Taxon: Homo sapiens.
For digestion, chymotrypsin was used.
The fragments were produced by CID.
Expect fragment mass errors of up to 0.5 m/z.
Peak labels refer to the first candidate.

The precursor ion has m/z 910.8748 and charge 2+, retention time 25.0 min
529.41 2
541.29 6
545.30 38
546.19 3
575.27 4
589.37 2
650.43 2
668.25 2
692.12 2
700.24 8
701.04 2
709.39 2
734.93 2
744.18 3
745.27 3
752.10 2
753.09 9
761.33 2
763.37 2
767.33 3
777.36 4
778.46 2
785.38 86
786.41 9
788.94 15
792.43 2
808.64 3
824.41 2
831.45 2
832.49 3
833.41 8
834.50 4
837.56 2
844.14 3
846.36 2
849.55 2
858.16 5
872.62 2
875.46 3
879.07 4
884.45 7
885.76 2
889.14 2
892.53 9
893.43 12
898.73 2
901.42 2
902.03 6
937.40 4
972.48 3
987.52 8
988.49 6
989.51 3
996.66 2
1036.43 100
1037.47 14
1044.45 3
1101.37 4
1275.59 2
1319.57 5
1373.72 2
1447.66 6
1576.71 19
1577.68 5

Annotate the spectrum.
- y7, 785.38
- y8, 884.45
- y9, 1044.45
- b7, 777.36
- b8, 937.40
- b9, 1036.43
- b12, 1319.57
- b13, 1447.66
- b14, 1576.71
- b14^2+, 788.94
- y7-H2O, 767.33
- precursor-H2O^2+, 902.03
- b7 13C, 778.46
- y7 13C, 786.41
- b9 13C, 1037.47
- b14 13C, 1577.68

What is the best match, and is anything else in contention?
TM(+15.99)ADRGEC(+57.02)VPGEQEPE 0.99

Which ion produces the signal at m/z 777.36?
m/z: 777.36 | Ion: b7 | Description: the first 7 residues (TMADRGE), charge 1+

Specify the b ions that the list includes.
b7, b8, b9, b12, b13 and b14.

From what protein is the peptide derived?
Protein AMBP (AMBP, P02760), residues 181 to 196.